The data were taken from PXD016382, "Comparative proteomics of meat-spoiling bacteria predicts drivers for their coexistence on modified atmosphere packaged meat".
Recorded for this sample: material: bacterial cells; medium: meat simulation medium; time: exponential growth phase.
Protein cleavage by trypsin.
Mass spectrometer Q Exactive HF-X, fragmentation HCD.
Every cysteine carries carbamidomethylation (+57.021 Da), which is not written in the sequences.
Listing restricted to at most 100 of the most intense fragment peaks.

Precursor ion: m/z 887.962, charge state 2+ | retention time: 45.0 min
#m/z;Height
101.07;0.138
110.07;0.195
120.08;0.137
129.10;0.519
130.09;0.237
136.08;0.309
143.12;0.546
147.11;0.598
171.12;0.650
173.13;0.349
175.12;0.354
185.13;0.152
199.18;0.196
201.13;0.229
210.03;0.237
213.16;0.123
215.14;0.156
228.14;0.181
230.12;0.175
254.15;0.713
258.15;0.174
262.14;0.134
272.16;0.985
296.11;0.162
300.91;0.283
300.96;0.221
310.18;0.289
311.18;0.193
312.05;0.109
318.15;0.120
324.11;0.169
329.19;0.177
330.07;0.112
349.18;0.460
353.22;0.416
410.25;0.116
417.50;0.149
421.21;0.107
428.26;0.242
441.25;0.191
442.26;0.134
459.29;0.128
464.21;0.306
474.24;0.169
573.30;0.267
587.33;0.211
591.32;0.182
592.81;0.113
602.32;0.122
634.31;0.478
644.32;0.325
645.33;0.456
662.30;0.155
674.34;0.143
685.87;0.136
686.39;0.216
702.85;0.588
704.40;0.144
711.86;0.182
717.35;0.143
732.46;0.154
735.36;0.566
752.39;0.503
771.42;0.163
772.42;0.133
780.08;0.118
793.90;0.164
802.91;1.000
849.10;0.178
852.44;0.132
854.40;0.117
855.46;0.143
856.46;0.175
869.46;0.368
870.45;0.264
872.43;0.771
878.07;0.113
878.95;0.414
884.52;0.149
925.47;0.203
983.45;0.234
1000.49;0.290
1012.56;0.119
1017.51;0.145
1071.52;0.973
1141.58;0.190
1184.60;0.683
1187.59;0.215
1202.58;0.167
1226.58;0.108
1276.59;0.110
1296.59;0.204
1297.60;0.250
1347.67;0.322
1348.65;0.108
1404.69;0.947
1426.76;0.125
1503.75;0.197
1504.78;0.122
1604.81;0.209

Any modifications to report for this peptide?
Nope.

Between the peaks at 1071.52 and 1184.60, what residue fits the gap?
A difference of 113.08 is observed; it matches leucine or isoleucine (L/I), residue mass 113.08.

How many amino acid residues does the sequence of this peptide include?
The peptide is 17 residues long.

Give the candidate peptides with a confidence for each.
AVTVGYLAQHTGLDSDK - very high

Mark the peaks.
101.07  imm(Q)
110.07  imm(H)
129.10  y1-H2O
130.09  y1-NH3
136.08  imm(Y)
143.12  a2
147.11  y1
171.12  b2
173.13  VT-CO internal
185.13  LA internal
201.13  VT internal
254.15  b3-H2O
258.15  TVG internal
262.14  y2
272.16  b3
349.18  y3
353.22  b4-H2O
410.25  b5-H2O
421.21  TVGY internal
428.26  b5
464.21  y4
573.30  b6-H2O
591.32  b6
592.81  y11^2
634.31  y6
674.34  y12^2
686.39  b7-H2O
702.85  y13^2
704.40  b7
717.35  y7-H2O
735.36  y7
752.39  y14^2
793.90  y15-H2O^2
802.91  y15^2
852.44  y16^2
854.40  y8-H2O
872.43  y8
878.95  precursor-H2O^2
983.45  y9-NH3
1000.49  y9
1071.52  y10
1184.60  y11
1347.67  y12
1404.69  y13
1426.76  b14
1503.75  y14
1604.81  y15

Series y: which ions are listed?
y1, y2, y3, y4, y6, y7, y8, y9, y10, y11, y12, y13, y14, y15 and y16.

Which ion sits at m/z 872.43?
The ion y8 accounts for m/z 872.43: the last 8 residues (HTGLDSDK), charge 1+.

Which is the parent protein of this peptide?
ABC-F family ATP-binding cassette domain-containing protein (RAK27_09130, A0AAW9JU80, Carnobacterium maltaromaticum), residues 65 to 81.

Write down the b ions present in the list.
b2, b3, b5, b6, b7 and b14.